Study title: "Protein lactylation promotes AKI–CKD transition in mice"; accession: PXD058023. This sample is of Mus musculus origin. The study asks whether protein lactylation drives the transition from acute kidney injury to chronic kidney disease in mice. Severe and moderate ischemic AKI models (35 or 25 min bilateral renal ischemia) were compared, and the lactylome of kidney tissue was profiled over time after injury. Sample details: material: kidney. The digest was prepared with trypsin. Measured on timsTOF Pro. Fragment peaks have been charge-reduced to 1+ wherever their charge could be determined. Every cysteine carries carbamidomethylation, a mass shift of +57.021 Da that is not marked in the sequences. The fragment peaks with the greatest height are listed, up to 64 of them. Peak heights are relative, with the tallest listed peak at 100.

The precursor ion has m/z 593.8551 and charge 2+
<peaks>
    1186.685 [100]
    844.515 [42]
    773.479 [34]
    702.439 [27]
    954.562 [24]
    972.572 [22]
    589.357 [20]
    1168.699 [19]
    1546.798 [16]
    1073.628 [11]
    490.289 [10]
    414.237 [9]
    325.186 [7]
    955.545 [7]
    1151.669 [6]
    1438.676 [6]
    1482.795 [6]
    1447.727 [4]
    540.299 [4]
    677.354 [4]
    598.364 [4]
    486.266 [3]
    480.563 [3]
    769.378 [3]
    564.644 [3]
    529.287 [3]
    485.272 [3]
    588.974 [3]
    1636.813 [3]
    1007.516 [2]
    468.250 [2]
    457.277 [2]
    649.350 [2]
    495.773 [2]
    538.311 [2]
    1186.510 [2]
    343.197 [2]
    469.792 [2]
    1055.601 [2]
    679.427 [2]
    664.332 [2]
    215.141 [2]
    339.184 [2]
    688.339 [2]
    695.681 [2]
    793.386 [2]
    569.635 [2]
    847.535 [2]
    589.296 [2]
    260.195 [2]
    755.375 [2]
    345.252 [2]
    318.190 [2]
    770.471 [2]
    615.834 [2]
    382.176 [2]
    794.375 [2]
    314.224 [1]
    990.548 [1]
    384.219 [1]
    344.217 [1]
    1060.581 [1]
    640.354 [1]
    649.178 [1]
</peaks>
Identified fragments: y3 +K(+86.04)EK 490.289 | y4 +V 589.357 | y5 +I 702.439 | y6 +A 773.479 | y7 +A 844.515 | y8 +Q 972.572 | y9 +T 1073.628 | b2 +LT 215.141 | b3 +Q 343.197 | b4 +A 414.237 | b5 +A 485.272 | b6 +I 598.364 | y8-H2O 954.562 | y8-NH3 955.545 | y9-H2O 1055.601 | b3-H2O 325.186 | b5-NH3 468.250 | b7-H2O 679.427 | a5 457.277
Peptide call: LTQAAIVK(+86.04)EK 90%
Modified residues: hydroxyisobutyrylation on K8
Chemical formula: C53H95N13O17
Precursor mass error: -1.0 ppm
Cleavages seen: 7 of 9
Order not shown by the fragments: K8-K10